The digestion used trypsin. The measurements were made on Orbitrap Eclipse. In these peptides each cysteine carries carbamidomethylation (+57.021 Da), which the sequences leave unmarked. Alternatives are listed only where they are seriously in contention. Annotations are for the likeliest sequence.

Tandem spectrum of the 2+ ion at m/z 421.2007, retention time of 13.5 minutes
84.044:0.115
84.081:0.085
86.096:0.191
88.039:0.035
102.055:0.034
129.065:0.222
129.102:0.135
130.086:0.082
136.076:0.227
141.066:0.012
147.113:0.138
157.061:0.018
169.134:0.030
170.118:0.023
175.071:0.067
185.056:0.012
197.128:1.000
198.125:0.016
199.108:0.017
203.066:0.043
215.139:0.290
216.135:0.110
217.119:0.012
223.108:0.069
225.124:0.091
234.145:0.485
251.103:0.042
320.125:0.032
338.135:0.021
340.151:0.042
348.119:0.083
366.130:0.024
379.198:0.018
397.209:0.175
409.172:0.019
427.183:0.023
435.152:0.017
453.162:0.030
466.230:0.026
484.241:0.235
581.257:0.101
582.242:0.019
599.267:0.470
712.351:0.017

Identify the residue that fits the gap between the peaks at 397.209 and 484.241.
The step is 87.032; serine (S) has residue mass 87.032 and matches it.

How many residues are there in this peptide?
Peptide length = 7 residues.

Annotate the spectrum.
147.11 -> y1 +K | 234.15 -> y2 +S | 397.21 -> y3 +Y | 484.24 -> y4 +S | 599.27 -> y5 +D | 712.35 -> y6 +I | 129.10 -> y1-H2O | 130.09 -> y1-NH3 | 216.14 -> y2-H2O | 217.12 -> y2-NH3 | 379.20 -> y3-H2O | 466.23 -> y4-H2O | 581.26 -> y5-H2O | 582.24 -> y5-NH3 | 225.12 -> b2-H2O | 340.15 -> b3-H2O | 427.18 -> b4-H2O | 102.06 -> a1 | 215.14 -> a2 | 175.07 -> internal DS-CO | 185.06 -> internal DS-H2O | 203.07 -> internal DS | 223.11 -> internal SY-CO | 251.10 -> internal SY | 320.13 -> internal SYS-H2O | 338.14 -> internal SYS | 348.12 -> internal DSY-H2O | 366.13 -> internal DSY | 453.16 -> internal DSYS | 84.04 -> imm(E-H2O) | 84.08 -> imm(K-NH3) | 86.10 -> imm(L/I) | 88.04 -> imm(D) | 136.08 -> imm(Y)

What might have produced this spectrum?
EIDSYSK
Confidence in the match: very strong
Could also be: nothing close

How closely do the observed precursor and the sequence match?
The m/z calculates to 421.2005, so the error is +0.4 ppm.

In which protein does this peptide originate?
Thylakoid lumenal 29 kDa protein (KIW84_022219, A0A9D4YA34, Pisum sativum), residues 171 to 177.